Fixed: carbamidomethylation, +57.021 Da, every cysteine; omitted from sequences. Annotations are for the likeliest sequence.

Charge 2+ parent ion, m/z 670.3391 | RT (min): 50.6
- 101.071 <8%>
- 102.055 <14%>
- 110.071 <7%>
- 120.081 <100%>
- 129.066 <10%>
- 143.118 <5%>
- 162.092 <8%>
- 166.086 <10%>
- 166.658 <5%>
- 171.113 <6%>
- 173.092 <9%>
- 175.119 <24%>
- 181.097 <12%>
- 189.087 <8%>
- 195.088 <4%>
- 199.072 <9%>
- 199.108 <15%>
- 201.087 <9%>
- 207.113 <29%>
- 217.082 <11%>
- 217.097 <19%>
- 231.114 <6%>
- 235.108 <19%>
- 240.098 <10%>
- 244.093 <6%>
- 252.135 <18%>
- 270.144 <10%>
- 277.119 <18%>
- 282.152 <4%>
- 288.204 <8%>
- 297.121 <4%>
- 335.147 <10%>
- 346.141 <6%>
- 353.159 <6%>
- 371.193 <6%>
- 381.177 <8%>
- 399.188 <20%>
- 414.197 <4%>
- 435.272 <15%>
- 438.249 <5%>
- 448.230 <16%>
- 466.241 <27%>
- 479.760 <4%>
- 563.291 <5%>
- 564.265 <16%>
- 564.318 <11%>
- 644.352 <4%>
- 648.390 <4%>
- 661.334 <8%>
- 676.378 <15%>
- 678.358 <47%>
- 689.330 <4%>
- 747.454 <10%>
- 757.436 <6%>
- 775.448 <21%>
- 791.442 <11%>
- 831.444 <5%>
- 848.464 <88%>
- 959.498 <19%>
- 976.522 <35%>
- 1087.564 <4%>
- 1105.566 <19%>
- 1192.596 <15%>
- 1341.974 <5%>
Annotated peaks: 101.071 imm. Q | 102.055 imm. E | 120.081 imm. F | 143.118 GI-CO internal | 171.113 GI internal | 175.119 y1 | 189.087 SE-CO internal | 199.072 SE-H2O internal | 207.113 a2 | 217.082 SE internal | 217.097 b2-H2O | 235.108 b2 | 244.093 NE internal | 277.119 EF internal | 288.204 y2 | 346.141 b3-H2O | 414.197 GINE internal | 435.272 y3 | 479.760 y8-H2O++ | 564.318 y4 | 661.334 precursor-H2O++ | 678.358 y5 | 791.442 y6 | 831.444 y7-NH3 | 848.464 y7 | 959.498 y8-NH3 | 976.522 y8 | 1087.564 y9-H2O | 1105.566 y9 | 1192.596 y10
Assignment: FSEQGINEFLR
Reliability: 99%
Modifications: none; Calculated monoisotopic mass: 1338.6568 Da; Share of listed intensity explained: 64%; Bond coverage: 10 of 10; Protein: Protein disulfide-isomerase A6 (PDIA6, Q15084); Residues: 376-386; Taxon: Homo sapiens; Order not fixed by the main ion series: none

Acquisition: Organism(s): Homo sapiens. Experimental condition: clinical group: histologically normal; time: adult; material: kidney; extract: basic reversed-phase peptide fractionation; method: basic reversed-phase fractionation, LTQ Orbitrap Velos; fraction: 20. Fragmentation | HCD.